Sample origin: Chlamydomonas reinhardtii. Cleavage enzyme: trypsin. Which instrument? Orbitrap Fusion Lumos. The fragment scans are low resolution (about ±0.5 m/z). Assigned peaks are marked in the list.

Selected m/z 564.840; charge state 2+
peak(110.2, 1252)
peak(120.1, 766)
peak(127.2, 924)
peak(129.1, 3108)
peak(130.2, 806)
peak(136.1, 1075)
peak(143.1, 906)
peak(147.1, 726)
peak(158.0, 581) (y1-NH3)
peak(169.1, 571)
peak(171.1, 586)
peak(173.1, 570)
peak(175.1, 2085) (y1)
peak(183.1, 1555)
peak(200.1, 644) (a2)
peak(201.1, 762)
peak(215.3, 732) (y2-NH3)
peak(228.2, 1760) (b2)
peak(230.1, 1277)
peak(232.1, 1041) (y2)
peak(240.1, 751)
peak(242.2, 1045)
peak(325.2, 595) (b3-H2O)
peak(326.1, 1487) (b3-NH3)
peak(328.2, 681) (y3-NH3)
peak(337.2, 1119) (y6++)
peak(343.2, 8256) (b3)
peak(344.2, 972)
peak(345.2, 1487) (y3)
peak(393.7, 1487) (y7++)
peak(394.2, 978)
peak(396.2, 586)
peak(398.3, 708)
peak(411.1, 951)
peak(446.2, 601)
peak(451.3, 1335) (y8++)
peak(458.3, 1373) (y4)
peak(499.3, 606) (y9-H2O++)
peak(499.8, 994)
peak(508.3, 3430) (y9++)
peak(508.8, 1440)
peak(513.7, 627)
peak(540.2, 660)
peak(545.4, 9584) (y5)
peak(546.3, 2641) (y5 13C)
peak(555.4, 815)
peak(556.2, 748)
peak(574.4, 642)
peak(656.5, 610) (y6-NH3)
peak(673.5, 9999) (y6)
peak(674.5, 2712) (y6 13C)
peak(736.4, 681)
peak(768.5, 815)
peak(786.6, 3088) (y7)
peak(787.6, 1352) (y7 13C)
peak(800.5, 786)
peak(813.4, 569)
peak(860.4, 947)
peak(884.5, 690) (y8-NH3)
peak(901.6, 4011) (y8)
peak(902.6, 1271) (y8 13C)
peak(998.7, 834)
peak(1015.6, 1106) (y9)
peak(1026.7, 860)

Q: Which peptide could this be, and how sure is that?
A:
  LNDLKSLLGR 99%

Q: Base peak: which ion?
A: The ion y6 gives the peak at m/z 673.5; it corresponds to the last 6 residues (KSLLGR), charge 1+.

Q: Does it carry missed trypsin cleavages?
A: Yes, 1: after K5.

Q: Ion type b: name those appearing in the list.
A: b2 and b3.